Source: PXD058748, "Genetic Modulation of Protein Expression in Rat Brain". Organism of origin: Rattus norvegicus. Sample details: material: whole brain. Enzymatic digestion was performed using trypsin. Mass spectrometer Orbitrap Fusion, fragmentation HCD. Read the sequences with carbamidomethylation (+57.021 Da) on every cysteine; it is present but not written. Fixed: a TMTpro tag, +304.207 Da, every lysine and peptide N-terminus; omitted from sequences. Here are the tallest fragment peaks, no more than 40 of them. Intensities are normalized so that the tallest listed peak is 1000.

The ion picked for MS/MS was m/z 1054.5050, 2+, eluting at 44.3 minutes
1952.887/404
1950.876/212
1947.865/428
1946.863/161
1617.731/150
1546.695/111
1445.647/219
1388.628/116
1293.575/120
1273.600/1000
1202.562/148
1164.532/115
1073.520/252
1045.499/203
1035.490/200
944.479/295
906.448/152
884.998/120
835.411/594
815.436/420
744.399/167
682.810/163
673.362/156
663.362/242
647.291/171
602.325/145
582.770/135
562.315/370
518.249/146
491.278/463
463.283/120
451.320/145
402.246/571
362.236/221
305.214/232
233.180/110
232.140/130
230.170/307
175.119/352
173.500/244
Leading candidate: GEATGDAEEEAAAAEAVGR - confident, 99%
PTMs: only the fixed ones | Bond coverage: 16 of 18 | Source protein: Reticulophagy regulator 2 (Retreg2, Q3MHU5) | Location: 28-46 | Taxon: Rattus norvegicus | Order not shown by the fragments: A14-E15, A16-V17
Fragment assignments: {"175.119": "y1", "232.140": "y2", "305.214": "tag ion", "362.236": "b1", "402.246": "y4", "463.283": "a2", "491.278": "b2", "562.315": "b3", "602.325": "y6", "663.362": "b4", "673.362": "y7", "744.399": "y8", "815.436": "y9", "835.411": "b6", "906.448": "b7", "944.479": "y10", "1035.490": "b8", "1045.499": "prec-H2O^2+", "1073.520": "y11", "1164.532": "b9", "1202.562": "y12", "1273.600": "y13", "1293.575": "b10", "1388.628": "y14", "1445.647": "y15", "1546.695": "y16", "1617.731": "y17"}